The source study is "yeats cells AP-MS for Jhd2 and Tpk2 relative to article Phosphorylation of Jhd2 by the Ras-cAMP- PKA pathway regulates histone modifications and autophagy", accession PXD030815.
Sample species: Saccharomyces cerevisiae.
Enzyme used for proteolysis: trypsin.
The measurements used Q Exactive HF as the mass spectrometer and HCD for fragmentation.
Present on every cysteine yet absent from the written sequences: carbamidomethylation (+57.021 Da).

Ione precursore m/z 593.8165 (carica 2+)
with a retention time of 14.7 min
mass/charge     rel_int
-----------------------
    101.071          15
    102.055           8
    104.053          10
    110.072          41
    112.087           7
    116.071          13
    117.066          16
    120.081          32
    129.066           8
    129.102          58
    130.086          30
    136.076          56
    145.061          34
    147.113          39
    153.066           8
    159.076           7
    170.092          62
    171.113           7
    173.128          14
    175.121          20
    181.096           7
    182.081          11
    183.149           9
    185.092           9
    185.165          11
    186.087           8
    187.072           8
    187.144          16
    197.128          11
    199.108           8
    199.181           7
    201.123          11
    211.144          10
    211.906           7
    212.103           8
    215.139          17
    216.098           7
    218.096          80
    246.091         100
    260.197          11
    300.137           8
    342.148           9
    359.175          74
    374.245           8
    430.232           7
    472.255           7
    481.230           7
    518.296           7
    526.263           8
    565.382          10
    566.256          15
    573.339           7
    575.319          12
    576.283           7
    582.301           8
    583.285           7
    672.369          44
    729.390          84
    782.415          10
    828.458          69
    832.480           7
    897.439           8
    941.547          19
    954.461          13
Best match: NMIVGPGGSNIK
P(correct): 99%
Modified residues: none
Monoisotopic mass: 1185.6176 Da
Explained intensity: 55%
Bonds covered: 8 of 11
From protein: Protein SCP160 (SCP160, P06105)
Observed mass: 1185.618 Da
Order not shown by the fragments: N1-M2, G8-N10
Peak labels: 147.113 is y1; 260.197 is y2; 518.296 is y5; 575.319 is y6; 672.369 is y7; 729.390 is y8; 828.458 is y9; 941.547 is y10; 246.091 is b2; 359.175 is b3; 129.102 is y1-H2O; 130.086 is y1-NH3; 342.148 is b3-NH3; 218.096 is a2; 117.066 is internal GS-CO; 145.061 is internal GS; 212.103 is internal GPG; 526.263 is internal PGGSNI; 104.053 is immonium M